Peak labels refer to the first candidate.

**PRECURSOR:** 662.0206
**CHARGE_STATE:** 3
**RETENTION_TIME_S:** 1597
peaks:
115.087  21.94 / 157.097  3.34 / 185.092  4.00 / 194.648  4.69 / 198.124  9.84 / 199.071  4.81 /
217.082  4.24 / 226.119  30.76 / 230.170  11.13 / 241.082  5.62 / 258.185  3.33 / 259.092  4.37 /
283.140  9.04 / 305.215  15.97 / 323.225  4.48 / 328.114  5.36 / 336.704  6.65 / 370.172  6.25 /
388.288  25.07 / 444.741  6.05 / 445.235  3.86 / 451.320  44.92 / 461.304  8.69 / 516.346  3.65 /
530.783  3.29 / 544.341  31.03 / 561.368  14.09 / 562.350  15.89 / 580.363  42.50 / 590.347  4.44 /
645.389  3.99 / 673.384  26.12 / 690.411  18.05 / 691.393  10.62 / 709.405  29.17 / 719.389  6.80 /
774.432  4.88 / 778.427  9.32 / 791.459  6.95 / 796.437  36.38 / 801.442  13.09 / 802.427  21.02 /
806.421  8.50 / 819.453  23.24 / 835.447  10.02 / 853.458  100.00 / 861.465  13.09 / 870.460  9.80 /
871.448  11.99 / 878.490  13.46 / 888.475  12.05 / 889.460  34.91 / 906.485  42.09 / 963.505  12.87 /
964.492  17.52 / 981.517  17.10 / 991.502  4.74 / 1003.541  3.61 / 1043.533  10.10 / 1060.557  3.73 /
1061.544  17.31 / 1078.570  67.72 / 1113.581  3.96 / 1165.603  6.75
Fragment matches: int(SP-CO) 157.097; int(SP) 185.092; int(PQ-CO) 198.124; int(ES-H2O) 199.071; int(ES) 217.082; int(PQ) 226.119; int(EE-H2O) 241.082; int(EE) 259.092; int(PQG) 283.140; whole tag 305.215; b3-H2O²⁺ 336.704; int(SPQG) 370.172; b5-H2O²⁺ 444.741; b5-NH3²⁺ 445.235; y1 451.320; y7-H2O²⁺ 530.783; b2-NH3 544.341; b2 561.368; y2-H2O 562.350; y2 580.363; b3-NH3 673.384; b3 690.411; y3-H2O 691.393; y3 709.405; y4-H2O 778.427; a4 791.459; y4 796.437; b4-H2O 801.442; b4-NH3 802.427; b4 819.453; y5-H2O 835.447; y5 853.458; a5 878.490; b5-H2O 888.475; b5-NH3 889.460; b5 906.485; y6-H2O 963.505; y6-NH3 964.492; y6 981.517; b6 1003.541; y7-H2O 1060.557; y7-NH3 1061.544; y7 1078.570; b7-H2O 1113.581; y8 1165.603
Putative peptide: QK(+304.21)EESPQGSEEK(+304.21), 0.99
Mods: a TMTpro tag on K2 and a TMTpro tag on K12; Chemical formula: C71[13C]14H140N18[15N]4O31; Cleavages seen: 10 of 11; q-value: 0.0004; Observed mass: 1983.040 Da

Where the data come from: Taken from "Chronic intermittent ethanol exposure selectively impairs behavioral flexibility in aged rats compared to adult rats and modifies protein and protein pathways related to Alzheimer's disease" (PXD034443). The sample was taken from Rattus norvegicus. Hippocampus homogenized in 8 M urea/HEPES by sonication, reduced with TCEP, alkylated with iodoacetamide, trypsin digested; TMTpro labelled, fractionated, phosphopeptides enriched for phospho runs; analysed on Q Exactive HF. Recorded for this sample: material: hippocampus; time: young adult (8 weeks old at start); tmt mix: ethanol gavage and water gavage rats; fraction: 8. The peptides come from proteins digested with trypsin. The spectra were recorded on Q Exactive HF.